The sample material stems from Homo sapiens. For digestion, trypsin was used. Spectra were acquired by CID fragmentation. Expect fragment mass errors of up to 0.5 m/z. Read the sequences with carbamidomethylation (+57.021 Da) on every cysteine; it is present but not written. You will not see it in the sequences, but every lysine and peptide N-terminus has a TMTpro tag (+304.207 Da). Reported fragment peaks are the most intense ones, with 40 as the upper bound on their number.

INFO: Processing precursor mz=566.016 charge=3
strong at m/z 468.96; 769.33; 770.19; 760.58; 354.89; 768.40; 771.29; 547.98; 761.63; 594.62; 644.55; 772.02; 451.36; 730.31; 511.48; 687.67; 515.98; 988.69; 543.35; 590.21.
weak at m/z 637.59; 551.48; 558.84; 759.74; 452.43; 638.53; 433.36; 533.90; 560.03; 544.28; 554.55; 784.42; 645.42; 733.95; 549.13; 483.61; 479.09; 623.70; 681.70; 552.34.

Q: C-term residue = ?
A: Arginine, i.e. R.

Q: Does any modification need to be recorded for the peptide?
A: None.

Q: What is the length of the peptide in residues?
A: Length: 9 residues.

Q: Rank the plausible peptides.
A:
#1 QIVDLDTKR	high, 95%

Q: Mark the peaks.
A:
  354.89 y3++
  468.96 y5++
  433.36 b1
  760.58 b4
  988.69 b6

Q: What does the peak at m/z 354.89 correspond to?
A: The annotation at m/z 354.89 is y3++, which stands for the last 3 residues (TKR), charge 2+.

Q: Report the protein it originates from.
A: p53 and DNA damage-regulated protein 1 (PDRG1, Q9NUG6), residues 29 to 37.

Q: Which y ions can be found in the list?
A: y3 and y5.

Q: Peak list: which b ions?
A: b1, b4 and b6.